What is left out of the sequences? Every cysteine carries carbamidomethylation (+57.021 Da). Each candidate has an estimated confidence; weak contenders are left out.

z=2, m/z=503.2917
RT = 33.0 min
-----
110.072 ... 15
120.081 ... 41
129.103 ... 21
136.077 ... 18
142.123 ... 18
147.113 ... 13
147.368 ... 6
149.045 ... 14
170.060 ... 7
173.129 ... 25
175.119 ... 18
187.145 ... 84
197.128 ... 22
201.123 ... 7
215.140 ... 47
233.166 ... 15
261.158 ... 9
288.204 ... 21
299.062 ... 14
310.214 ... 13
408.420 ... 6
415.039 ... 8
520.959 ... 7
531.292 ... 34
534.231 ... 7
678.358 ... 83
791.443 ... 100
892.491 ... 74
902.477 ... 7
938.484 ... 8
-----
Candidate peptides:
  ITLFNELR, 0.99
Elemental formula: C46H76N12O13; Mass error: +3.3 ppm; Matched intensity: 71%; Backbone bonds with an ion: 6 of 7; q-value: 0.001; Stretches of unproven order: N5-E6
Fragment matches:
* 791.443 = y6
* 187.145 = a2
* 678.358 = y5
* 892.491 = y7
* 215.140 = b2
* 120.081 = imm F
* 531.292 = y4
* 197.128 = b2-H2O
* 288.204 = y2
* 175.119 = y1
* 310.214 = b3-H2O

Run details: The sample: organism: Plasmodium falciparum; strain: NF54; extract: streptavidin pull-down of biotinylated proteins; method: nanoLC-MS/MS Orbitrap Exploris 480 DDA positive mode. Cleavage enzyme: trypsin. Fragmentation: HCD.